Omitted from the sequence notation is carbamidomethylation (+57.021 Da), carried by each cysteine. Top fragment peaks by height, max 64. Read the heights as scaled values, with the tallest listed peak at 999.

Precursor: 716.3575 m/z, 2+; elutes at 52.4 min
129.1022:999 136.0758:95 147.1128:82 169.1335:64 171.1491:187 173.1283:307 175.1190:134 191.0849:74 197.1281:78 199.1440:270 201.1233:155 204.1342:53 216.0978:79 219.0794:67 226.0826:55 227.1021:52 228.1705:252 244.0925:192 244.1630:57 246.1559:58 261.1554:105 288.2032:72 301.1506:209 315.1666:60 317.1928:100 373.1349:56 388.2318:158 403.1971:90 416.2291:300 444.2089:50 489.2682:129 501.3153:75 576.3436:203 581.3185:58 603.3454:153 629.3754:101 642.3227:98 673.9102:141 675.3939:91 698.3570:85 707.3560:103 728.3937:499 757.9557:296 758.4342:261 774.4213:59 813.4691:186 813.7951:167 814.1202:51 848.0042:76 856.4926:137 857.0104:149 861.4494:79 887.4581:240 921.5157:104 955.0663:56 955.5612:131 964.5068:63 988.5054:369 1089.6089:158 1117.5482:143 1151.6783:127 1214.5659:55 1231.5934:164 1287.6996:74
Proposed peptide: SLNETEEQLAAAR
Conf.: near certain
Modifications: none
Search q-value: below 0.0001
Precursor neutral mass: 1430.700 Da
Order not fixed by the main ion series: S1-L2
What each peak is:
173.1283,a2
175.1190,y1
201.1233,b2
246.1559,y2
315.1666,b3
317.1928,y3
388.2318,y4
444.2089,b4
501.3153,y5
629.3754,y6
707.3560,precursor-H2O^2+
887.4581,y8
988.5054,y9
1117.5482,y10
1214.5659,y11-NH3
1231.5934,y11
Probably mixed in: VVVKPVTRPTTPAPAPTPVVKPAAPSTGK [z=4] - y1 147.1128, b2 199.1440, y2 204.1342, y5 489.2682, y8 728.3937, y9 856.4926, y10 955.5612, y12 1151.6783

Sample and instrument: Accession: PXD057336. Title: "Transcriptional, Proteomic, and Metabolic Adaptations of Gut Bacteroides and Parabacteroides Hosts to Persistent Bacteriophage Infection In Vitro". Protease: trypsin. Run on Orbitrap Exploris 480, fragmented with HCD.